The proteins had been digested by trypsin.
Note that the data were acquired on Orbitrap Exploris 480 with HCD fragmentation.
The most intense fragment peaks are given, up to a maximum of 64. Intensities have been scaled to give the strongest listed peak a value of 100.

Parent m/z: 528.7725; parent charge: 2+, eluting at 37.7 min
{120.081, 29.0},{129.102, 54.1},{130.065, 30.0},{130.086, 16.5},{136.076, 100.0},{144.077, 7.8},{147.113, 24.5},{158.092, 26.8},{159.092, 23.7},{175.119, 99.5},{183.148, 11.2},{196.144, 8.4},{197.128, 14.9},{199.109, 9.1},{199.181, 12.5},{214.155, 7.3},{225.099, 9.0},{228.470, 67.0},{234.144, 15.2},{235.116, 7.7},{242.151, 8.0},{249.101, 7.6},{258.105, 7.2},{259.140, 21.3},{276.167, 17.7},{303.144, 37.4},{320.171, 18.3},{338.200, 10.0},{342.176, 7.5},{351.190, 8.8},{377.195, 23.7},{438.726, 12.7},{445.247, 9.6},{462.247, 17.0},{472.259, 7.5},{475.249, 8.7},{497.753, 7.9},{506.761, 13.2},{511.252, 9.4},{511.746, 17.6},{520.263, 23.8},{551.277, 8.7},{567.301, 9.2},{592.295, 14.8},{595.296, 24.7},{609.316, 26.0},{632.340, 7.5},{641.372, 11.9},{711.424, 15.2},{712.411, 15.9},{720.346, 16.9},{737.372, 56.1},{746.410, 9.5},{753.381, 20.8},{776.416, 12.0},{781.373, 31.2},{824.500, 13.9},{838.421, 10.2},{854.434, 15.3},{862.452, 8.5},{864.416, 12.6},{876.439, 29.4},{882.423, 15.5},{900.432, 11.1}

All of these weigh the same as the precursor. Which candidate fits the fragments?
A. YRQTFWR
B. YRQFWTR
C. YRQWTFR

Answer B: YRQFWTR. Series b and y, matched ions: 5 for A, 9 for B and 5 for C.

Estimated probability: 0.99
What each peak is: 120.081 -> immonium F | 136.076 -> immonium Y | 158.092 -> y1-NH3 | 159.092 -> immonium W | 175.119 -> y1 | 259.140 -> y2-NH3 | 276.167 -> y2 | 303.144 -> b2-NH3 | 320.171 -> b2 | 438.726 -> y6-NH3++ | 462.247 -> y3 | 520.263 -> prec-NH3++ | 567.301 -> a4 | 592.295 -> y4-NH3 | 595.296 -> b4 | 609.316 -> y4 | 720.346 -> y5-NH3 | 737.372 -> y5 | 753.381 -> a5 | 781.373 -> b5 | 854.434 -> a6 | 864.416 -> b6-H2O | 876.439 -> y6-NH3 | 882.423 -> b6